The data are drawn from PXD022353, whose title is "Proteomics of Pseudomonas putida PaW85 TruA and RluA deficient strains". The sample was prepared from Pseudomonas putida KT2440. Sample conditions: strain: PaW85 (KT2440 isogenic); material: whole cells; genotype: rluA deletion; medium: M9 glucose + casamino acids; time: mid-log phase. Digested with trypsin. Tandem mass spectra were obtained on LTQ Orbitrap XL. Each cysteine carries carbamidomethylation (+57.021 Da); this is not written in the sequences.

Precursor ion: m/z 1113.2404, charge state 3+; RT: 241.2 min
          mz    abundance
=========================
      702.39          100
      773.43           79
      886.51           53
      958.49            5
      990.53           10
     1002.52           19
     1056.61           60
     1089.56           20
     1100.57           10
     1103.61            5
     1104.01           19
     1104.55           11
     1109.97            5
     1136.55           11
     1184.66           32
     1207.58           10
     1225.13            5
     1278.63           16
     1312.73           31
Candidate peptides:
- VIGGLFFAGQINGTTGYEEAGAQGLLAGTNAALR [tentative]
Measured neutral mass: 3336.699 Da
Labelled peaks:
702.39	y7+
773.43	y8+
886.51	y9+
1056.61	y11+
1184.66	y12+
1312.73	y14+
990.53	b10+
1103.61	b11+